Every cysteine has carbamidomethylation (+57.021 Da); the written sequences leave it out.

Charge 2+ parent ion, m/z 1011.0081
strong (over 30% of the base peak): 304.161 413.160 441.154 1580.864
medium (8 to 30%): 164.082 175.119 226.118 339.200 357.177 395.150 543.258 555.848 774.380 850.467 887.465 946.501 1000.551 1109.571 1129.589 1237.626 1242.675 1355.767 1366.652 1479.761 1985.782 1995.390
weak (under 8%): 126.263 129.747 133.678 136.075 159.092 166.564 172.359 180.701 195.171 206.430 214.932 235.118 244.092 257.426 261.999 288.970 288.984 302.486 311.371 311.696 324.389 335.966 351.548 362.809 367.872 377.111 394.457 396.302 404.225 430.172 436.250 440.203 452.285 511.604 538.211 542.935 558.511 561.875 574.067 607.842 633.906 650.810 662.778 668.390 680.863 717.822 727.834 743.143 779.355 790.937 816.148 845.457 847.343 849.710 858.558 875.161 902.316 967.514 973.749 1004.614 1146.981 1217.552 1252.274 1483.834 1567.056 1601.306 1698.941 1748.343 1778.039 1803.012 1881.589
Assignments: 175.119 y1 +R | 304.161 y2 +E | 774.380 y6 | 887.465 y7 +L | 1000.551 y8 +L | 1129.589 y9 +E | 1242.675 y10 +L | 1355.767 y11 +L | 1483.834 y12 +Q | 1580.864 y13 +P | 790.937 y13(2+) | 441.154 b4 | 538.211 b5 +P | 779.355 b7 +QL | 850.467 y14-H2O(2+) | 413.160 a4 | 357.177 internal-QLD
Peptide call: N[+0.9840]GMHPQLLELLNQLDER
How sure: 99%
Modified residues: deamidation on N1; Monoisotopic mass: 2020.0048 Da; Protein: Hepatocyte growth factor-regulated tyrosine kinase substrate (HGS, O14964); Protein positions: 447-463; Species: Homo sapiens; Measured neutral mass: 2020.002 Da

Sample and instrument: organism=Homo sapiens. Sample conditions: clinical group: histologically normal; time: adult; material: monocytes; extract: basic reversed-phase peptide fractionation; method: basic reversed-phase fractionation, LTQ Orbitrap Elite; fraction: 20. Method used for fragmentation: HCD.